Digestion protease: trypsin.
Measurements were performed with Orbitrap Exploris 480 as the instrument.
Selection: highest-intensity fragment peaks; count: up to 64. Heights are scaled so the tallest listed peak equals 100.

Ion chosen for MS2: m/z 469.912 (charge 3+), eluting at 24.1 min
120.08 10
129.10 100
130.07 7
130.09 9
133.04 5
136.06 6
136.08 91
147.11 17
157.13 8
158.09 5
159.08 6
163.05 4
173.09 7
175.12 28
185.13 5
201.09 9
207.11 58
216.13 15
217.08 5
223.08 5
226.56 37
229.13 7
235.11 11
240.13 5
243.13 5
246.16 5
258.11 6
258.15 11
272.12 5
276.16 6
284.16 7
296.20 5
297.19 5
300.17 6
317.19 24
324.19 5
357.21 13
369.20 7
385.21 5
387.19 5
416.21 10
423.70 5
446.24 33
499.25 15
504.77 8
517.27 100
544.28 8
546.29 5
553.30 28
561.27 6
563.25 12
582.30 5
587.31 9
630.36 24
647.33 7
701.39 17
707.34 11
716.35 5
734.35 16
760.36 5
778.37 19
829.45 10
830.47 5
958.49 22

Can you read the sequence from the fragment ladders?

The neutral mass is 1406.714 Da for the 3+ precursor at m/z 469.912.

y series, read from the C-terminus, starting from water plus a proton (19.018):
y1 175.12: +156.10 = R
y2 246.16: +71.04 = A
y3 317.19: +71.03 = A
y4 446.24: +129.05 = E
y5 517.27: +71.03 = A
y6 630.36: +113.09 = L/I
y7 701.39: +71.03 = A
y8 829.45: +128.06 = Q
y9 958.49: +129.04 = E
Gap from the last y ion to MH+: 449.23 = residues not identified by this step

b series, read from the N-terminus, starting from a proton (1.007):
b2 235.11: +234.10 = perhaps A + Y, or F + S, or H + P (order unknown)
b? 707.34: +472.23 = residues not identified by this step
b? 778.37: +71.03 = A

b 235.11 plus y 958.49 differs from the neutral mass plus two protons by 215.13 = perhaps K + S (order unknown)

From these steps alone: [gap 234.10][gap 215.13]EQALAEAAR. Read L as L or I.

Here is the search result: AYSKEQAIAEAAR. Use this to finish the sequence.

AY accounts for the 234.10 gap (calc. 234.100).
SK accounts for the 215.13 gap (calc. 215.127).
Its calculated mass is 1406.715 Da, and the precursor gives 1406.714.

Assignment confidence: firm
Ion assignments: 136.08 (Y immonium), 157.13 (AI-28 internal), 158.09 (y1-17), 173.09 (AE-28 internal), 175.12 (y1), 185.13 (AI internal), 201.09 (AE internal), 207.11 (a2), 216.13 (SK internal), 229.13 (y2-17), 235.11 (b2), 240.13 (KE-18 internal), 246.16 (y2), 258.15 (KE internal), 272.12 (AEA internal), 300.17 (y3-17), 317.19 (y3), 446.24 (y4), 517.27 (y5), 561.27 (b5-18), 587.31 (y11^2), 630.36 (y6), 701.39 (y7), 707.34 (b6), 760.36 (b7-18), 778.37 (b7), 829.45 (y8), 958.49 (y9)